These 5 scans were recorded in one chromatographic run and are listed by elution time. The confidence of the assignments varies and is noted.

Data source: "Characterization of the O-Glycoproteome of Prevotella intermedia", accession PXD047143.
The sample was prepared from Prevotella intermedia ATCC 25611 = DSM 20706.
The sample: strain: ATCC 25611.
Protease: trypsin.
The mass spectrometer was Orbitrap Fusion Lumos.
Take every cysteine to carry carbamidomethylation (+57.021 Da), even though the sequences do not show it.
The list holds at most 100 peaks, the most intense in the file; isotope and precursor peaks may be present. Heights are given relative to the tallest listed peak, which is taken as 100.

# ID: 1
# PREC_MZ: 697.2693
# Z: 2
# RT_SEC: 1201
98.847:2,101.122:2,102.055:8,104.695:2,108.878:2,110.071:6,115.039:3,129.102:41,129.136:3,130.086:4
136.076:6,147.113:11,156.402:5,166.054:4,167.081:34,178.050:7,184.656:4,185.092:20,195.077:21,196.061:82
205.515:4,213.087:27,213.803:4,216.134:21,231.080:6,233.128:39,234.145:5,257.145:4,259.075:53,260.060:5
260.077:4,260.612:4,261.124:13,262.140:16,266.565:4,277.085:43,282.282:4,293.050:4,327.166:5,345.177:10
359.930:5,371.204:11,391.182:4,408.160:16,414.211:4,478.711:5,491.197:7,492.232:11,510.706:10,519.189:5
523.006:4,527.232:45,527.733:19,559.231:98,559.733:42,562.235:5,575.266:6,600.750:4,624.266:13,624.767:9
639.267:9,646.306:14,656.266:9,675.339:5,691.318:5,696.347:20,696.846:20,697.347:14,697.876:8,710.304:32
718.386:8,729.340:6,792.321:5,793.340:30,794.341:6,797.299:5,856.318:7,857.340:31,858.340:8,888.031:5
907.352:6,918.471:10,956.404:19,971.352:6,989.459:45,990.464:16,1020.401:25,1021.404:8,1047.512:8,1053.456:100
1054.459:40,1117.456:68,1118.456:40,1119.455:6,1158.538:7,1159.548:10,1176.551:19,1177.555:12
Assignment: EM[+15.9949]PYM[+31.9898]AMTEDK
Probability correct: 55%
Next best: EM[+15.9949]PYMAM[+31.9898]TEDK, probability 35%
Same sequence; the site is what is uncertain.
Annotated peaks for the first candidate: 147.113 -> y1 +K | 262.140 -> y2 +D | 391.182 -> y3 +E | 492.232 -> y4 +T | 857.340 -> y7 +M[+31.9898]AM | 1020.401 -> y8 +Y | 510.706 -> y8++ | 1117.456 -> y9 +P | 559.231 -> y9++ | 277.085 -> b2 +EM[+15.9949] | 129.102 -> y1-H2O | 130.086 -> y1-NH3 | 213.087 -> b2-CH4SO | 259.075 -> b2-H2O | 519.189 -> b4-H2O | 102.055 -> a1 | 408.160 -> int(M[+15.9949]PY) | 136.076 -> Imm-Y | 260.077 -> b2-H2O 13C | 559.733 -> y9++ 13C | 858.340 -> y7 13C | 1021.404 -> y8 13C | 1118.456 -> y9 13C | 1119.455 -> y9 13C2

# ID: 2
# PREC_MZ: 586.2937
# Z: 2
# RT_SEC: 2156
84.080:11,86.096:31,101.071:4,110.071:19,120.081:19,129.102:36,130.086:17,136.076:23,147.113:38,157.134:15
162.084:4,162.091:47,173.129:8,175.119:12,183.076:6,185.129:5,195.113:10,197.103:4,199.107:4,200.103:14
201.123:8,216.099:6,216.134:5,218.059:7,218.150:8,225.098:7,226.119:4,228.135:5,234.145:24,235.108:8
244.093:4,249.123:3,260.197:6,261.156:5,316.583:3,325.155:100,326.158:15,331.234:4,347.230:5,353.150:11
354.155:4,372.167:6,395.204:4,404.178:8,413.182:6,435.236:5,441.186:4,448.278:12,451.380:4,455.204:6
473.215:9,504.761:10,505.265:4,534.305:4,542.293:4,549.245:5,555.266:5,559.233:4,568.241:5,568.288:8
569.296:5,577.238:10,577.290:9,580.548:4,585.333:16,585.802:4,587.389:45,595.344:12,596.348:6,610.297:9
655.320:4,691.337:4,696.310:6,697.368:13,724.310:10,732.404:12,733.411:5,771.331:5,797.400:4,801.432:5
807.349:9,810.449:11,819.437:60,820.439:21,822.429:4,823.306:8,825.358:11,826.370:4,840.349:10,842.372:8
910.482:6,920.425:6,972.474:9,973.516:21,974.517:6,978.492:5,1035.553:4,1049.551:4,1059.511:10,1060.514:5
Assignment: [+26.0157]-YYSHFTLSK
Probability correct: 75%
Annotated peaks: 147.113 -> y1 +K | 234.145 -> y2 +S | 347.230 -> y3 +L | 448.278 -> y4 +T | 595.344 -> y5 +F | 732.404 -> y6 +H | 819.437 -> y7 +S | 353.150 -> b2 +[+26.0157]-YY | 577.238 -> b4 +SH | 724.310 -> b5 +F | 825.358 -> b6 +T | 413.182 -> b6++ | 129.102 -> y1-H2O | 130.086 -> y1-NH3 | 216.134 -> y2-H2O | 801.432 -> y7-H2O | 559.233 -> b4-H2O | 807.349 -> b6-H2O | 404.178 -> b6-H2O++ | 920.425 -> b7-H2O | 162.091 -> a1 | 325.155 -> a2 | 549.245 -> a4 | 696.310 -> a5 | 577.290 -> precursor-H2O++ | 173.129 -> int(LS-CO) | 197.103 -> int(SH-CO) | 201.123 -> int(LS) | 225.098 -> int(SH) | 249.123 -> int(FT) | 354.155 -> int(SHF-H2O) | 372.167 -> int(SHF) | 473.215 -> int(SHFT) | 84.080 -> Imm-K-NH3 | 86.096 -> Imm-L/I | 110.071 -> Imm-H | 120.081 -> Imm-F | 136.076 -> Imm-Y | 326.158 -> a2 13C | 596.348 -> y5 13C | 733.411 -> y6 13C | 820.439 -> y7 13C

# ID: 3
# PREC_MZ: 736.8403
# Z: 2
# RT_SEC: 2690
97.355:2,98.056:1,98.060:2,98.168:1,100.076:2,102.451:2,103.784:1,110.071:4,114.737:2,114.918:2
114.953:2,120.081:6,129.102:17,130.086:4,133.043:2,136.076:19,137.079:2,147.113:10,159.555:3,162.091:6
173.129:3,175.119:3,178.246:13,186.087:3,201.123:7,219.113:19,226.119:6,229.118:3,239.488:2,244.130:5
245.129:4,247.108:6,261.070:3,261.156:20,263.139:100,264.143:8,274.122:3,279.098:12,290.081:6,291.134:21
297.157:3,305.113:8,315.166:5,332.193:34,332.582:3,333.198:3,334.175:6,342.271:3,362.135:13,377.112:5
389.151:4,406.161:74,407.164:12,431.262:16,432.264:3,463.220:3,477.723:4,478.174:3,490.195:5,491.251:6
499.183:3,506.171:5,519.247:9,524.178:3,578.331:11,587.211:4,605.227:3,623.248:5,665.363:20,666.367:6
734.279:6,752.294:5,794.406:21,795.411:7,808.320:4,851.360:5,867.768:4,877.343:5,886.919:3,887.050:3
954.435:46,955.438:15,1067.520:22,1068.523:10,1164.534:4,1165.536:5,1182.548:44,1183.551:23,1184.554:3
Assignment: [+26.0157]-TYDLCESFVANK
Probability correct: 70%
Annotated peaks: 147.113 -> y1 +K | 261.156 -> y2 +N | 332.193 -> y3 +A | 431.262 -> y4 +V | 578.331 -> y5 +F | 665.363 -> y6 +S | 794.406 -> y7 +E | 954.435 -> y8 +C | 477.723 -> y8++ | 1067.520 -> y9 +L | 1182.548 -> y10 +D | 291.134 -> b2 +[+26.0157]-TY | 406.161 -> b3 +D | 519.247 -> b4 +L | 808.320 -> b6 +CE | 129.102 -> y1-H2O | 130.086 -> y1-NH3 | 244.130 -> y2-NH3 | 315.166 -> y3-NH3 | 1164.534 -> y10-H2O | 877.343 -> b7-H2O | 100.076 -> a1 | 263.139 -> a2 | 491.251 -> a4 | 186.087 -> int(AN) | 201.123 -> int(DL-CO) | 229.118 -> int(DL) | 274.122 -> int(LC) | 279.098 -> int(YD) | 290.081 -> int(CE) | 334.175 -> int(SFV) | 377.112 -> int(CES) | 389.151 -> int(DLC) | 463.220 -> int(ESFV) | 490.195 -> int(LCES) | 524.178 -> int(CESF) | 120.081 -> Imm-F | 133.043 -> Imm-C(cam) | 136.076 -> Imm-Y | 137.079 -> Imm-Y 13C | 264.143 -> a2 13C | 333.198 -> y3 13C | 407.164 -> b3 13C | 432.264 -> y4 13C | 666.367 -> y6 13C | 795.411 -> y7 13C | 955.438 -> y8 13C | 1068.523 -> y9 13C | 1165.536 -> y10-H2O 13C | 1183.551 -> y10 13C | 1184.554 -> y10 13C2

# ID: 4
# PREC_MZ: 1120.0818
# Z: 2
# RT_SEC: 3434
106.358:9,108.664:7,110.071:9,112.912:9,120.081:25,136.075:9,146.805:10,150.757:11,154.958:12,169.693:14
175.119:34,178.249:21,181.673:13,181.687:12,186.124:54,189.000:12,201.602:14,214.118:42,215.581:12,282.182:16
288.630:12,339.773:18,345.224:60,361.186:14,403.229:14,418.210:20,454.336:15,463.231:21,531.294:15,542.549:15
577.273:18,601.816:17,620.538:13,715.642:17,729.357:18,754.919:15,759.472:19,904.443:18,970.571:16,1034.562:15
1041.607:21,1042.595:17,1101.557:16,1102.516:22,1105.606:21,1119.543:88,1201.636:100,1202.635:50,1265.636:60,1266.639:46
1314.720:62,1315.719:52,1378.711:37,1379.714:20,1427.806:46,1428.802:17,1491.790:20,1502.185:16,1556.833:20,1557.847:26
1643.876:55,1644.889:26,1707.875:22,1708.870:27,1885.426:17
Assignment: NVFGLSELLCAM[+15.9949]QTSLIAVR as its M+1 isotope
Probability correct: 99%
Mods: oxidation on M12 | Formula: C97H164N26O30S2 | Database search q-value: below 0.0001
Annotated peaks: 175.119 -> y1 +R | 345.224 -> y3 +AV | 759.472 -> y7 | 1034.562 -> y9 +M[+15.9949]Q | 1105.606 -> y10 +A | 1265.636 -> y11 +C | 1378.711 -> y12 +L | 1491.790 -> y13 +L | 1707.875 -> y15 +SE | 214.118 -> b2 +NV | 361.186 -> b3 +F | 418.210 -> b4 +G | 531.294 -> b5 +L | 970.571 -> y9-CH4SO | 1041.607 -> y10-CH4SO | 1201.636 -> y11-CH4SO | 1314.720 -> y12-CH4SO | 1427.806 -> y13-CH4SO | 1643.876 -> y15-CH4SO | 729.357 -> b7-H2O | 186.124 -> a2 | 120.081 -> Imm-F | 1202.635 -> y11-CH4SO 13C | 1266.639 -> y11 13C | 1315.719 -> y12-CH4SO 13C | 1379.714 -> y12 13C | 1428.802 -> y13-CH4SO 13C | 1644.889 -> y15-CH4SO 13C | 1708.870 -> y15 13C

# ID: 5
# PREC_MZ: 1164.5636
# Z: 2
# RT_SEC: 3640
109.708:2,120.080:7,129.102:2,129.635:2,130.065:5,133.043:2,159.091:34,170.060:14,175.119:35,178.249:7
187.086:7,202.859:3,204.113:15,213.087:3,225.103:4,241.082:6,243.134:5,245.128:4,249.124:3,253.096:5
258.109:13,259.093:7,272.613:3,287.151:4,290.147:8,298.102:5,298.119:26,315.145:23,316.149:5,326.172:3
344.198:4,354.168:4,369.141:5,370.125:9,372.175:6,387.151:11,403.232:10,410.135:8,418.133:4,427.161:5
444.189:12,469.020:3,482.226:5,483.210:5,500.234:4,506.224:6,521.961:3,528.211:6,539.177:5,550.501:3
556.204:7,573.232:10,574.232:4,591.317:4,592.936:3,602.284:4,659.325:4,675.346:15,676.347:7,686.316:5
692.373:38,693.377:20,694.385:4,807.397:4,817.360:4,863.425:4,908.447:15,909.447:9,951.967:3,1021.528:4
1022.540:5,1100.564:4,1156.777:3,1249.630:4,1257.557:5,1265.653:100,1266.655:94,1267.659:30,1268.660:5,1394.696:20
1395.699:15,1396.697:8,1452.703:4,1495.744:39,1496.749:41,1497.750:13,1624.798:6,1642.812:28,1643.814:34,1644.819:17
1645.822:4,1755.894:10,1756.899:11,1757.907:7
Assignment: WQEELFTEPFITDW[+3.9949]VIDR
Probability correct: 90%
Mods: oxidation to kynurenine on W14 | Formula: C109H154N24O33 | Error: +0.7 ppm | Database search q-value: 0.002
Annotated peaks: 175.119 -> y1 +R | 290.147 -> y2 +D | 403.232 -> y3 +I | 692.373 -> y5 +W[+3.9949]V | 807.397 -> y6 +D | 908.447 -> y7 +T | 1021.528 -> y8 +I | 1265.653 -> y10 +PF | 1394.696 -> y11 +E | 1495.744 -> y12 +T | 1642.812 -> y13 +F | 1755.894 -> y14 +L | 315.145 -> b2 +WQ | 444.189 -> b3 +E | 573.232 -> b4 +E | 686.316 -> b5 +L | 675.346 -> y5-NH3 | 1624.798 -> y13-H2O | 298.119 -> b2-NH3 | 427.161 -> b3-NH3 | 556.204 -> b4-NH3 | 287.151 -> a2 | 241.082 -> int(EE-H2O) | 243.134 -> int(EL) | 245.128 -> int(PF) | 249.124 -> int(FT) | 258.109 -> int(QE) | 259.093 -> int(EE) | 354.168 -> int(EEL-H2O) | 369.141 -> int(QEE-H2O) | 372.175 -> int(EEL) | 387.151 -> int(QEE) | 500.234 -> int(QEEL) | 506.224 -> int(TDW[+3.9949]V) | 120.080 -> Imm-F | 159.091 -> Imm-W | 316.149 -> b2 13C | 574.232 -> b4 13C | 676.347 -> y5-NH3 13C | 693.377 -> y5 13C | 694.385 -> y5 13C2 | 909.447 -> y7 13C | 1022.540 -> y8 13C | 1266.655 -> y10 13C | 1267.659 -> y10 13C2 | 1268.660 -> y10 13C3 | 1395.699 -> y11 13C | 1396.697 -> y11 13C2 | 1496.749 -> y12 13C | 1497.750 -> y12 13C2 | 1643.814 -> y13 13C | 1644.819 -> y13 13C2 | 1645.822 -> y13 13C3 | 1756.899 -> y14 13C | 1757.907 -> y14 13C2